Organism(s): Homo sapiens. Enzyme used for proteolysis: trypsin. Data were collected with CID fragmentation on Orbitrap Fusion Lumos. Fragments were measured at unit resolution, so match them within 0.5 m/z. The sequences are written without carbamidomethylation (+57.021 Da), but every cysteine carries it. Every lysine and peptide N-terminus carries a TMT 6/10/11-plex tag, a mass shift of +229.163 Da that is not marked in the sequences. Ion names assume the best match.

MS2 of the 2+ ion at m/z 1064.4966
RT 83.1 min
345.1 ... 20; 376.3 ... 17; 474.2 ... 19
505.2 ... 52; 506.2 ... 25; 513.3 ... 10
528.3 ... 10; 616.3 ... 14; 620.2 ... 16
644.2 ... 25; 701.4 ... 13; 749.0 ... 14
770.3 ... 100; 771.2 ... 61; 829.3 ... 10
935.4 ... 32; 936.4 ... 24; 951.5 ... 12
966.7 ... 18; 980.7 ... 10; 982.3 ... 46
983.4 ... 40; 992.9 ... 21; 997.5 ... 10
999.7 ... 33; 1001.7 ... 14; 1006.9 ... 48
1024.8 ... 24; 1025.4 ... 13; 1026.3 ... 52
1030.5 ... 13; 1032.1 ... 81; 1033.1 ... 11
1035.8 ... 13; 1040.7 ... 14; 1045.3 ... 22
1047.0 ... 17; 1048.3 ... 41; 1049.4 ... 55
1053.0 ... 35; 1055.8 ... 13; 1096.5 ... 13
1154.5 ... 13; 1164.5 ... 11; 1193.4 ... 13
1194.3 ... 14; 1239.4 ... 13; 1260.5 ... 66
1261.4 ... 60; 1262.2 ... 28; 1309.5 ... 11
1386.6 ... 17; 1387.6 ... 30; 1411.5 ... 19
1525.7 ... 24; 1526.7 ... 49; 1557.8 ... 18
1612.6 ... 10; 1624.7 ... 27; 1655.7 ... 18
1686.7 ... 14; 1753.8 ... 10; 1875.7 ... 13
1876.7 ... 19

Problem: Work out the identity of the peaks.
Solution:
* 770.3 = b6-98
* 1260.5 = y8
* 771.2 = b6-98 isotope
* 1261.4 = y8 isotope
* 505.2 = y2
* 982.3 = b8-98
* 1048.3 = y6
* 935.4 = y5
* 644.2 = b4
* 1525.7 = b12-98
* 345.1 = b1
* 474.2 = b2
* 1386.6 = y10-98
* 376.3 = y1
* 620.2 = y3
* 616.3 = a4
* 701.4 = b5
* 1030.5 = y6-18
* 1193.4 = b9
* 513.3 = b3-18

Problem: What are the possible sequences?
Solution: DEGIGS[Phospho]PDIWEDEK
How sure: 99%

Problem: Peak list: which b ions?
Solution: b1, b2, b4, b5 and b9.

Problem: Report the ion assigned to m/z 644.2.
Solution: Peak at m/z 644.2, assigned b4: the first 4 residues (DEGI), charge 1+.

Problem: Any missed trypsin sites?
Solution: No missed cleavages.

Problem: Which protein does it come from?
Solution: Transcription factor AP-4 (TFAP4, Q01664), residues 134 to 147.